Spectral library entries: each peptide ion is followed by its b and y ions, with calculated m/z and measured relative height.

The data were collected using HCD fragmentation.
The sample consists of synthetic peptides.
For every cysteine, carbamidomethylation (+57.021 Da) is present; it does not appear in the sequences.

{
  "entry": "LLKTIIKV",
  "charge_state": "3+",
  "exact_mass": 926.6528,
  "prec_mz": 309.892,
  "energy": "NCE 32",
  "peak_list": [[118.086, 160, "y_1"], [227.175, 50, "b_2"], [246.181, 1000, "y_2"], [351.250, 60, "y_6 2+"], [355.270, 40, "b_3"], [359.265, 330, "y_3"], [456.318, 240, "b_4"], [472.349, 80, "y_4"], [569.402, 20, "b_5"], [573.397, 250, "y_5"], [701.492, 100, "y_6"]]
}

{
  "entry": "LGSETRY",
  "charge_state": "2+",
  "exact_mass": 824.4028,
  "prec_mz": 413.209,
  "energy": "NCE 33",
  "peak_list": [[171.113, 120, "b_2"], [182.081, 40, "y_1"], [258.145, 10, "b_3"], [338.182, 30, "y_2"], [439.230, 290, "y_3"], [568.273, 80, "y_4"], [655.305, 340, "y_5"], [712.326, 1000, "y_6"]]
}

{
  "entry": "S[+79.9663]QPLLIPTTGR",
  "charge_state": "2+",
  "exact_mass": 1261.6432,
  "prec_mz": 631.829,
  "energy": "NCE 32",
  "peak_list": [[175.119, 10, "y_1"], [266.148, 10, "y_5 2+"], [296.064, 40, "b_2"], [393.117, 20, "b_3"], [434.236, 20, "y_4"], [484.300, 190, "y_9 2+"], [506.201, 30, "b_4"], [531.289, 1000, "y_5"], [644.373, 400, "y_6"], [757.457, 410, "y_7"], [870.541, 280, "y_8"], [967.594, 510, "y_9"]]
}

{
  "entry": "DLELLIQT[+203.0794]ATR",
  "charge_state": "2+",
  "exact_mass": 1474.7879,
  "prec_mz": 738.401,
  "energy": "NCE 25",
  "peak_list": [[229.118, 470, "b_2"], [276.167, 70, "y_2"], [347.204, 80, "y_3"], [358.161, 1000, "b_3"], [471.245, 880, "b_4"], [584.329, 830, "b_5"], [651.331, 210, "y_4"], [697.413, 220, "b_6"], [779.389, 460, "y_5"], [892.473, 810, "y_6"], [1005.557, 430, "y_7"], [1118.642, 250, "y_8"]]
}

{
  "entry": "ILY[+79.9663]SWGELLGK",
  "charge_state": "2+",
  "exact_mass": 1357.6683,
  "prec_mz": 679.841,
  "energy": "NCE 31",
  "peak_list": [[147.113, 140, "y_1"], [204.134, 370, "y_2"], [227.175, 380, "b_2"], [317.218, 120, "y_3"], [430.302, 140, "y_4"], [470.205, 330, "b_3"], [616.366, 330, "y_6"], [623.299, 560, "y_10 2+"], [889.478, 330, "y_8"], [1132.507, 1000, "y_9"], [1245.592, 290, "y_10"]]
}

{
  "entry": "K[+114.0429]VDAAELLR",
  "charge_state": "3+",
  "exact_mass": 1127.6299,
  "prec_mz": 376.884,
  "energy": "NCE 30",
  "peak_list": [[175.119, 540, "y_1"], [201.147, 40, "y_3 2+"], [229.124, 20, "b_3 2+"], [264.642, 10, "b_4 2+"], [288.203, 550, "y_2"], [342.214, 90, "b_2"], [401.287, 900, "y_3"], [457.241, 290, "b_3"], [528.278, 360, "b_4"], [530.330, 1000, "y_4"], [599.315, 190, "b_5"], [601.367, 390, "y_5"], [672.404, 180, "y_6"], [728.357, 60, "b_6"], [787.431, 140, "y_7"], [886.499, 10, "y_8"]]
}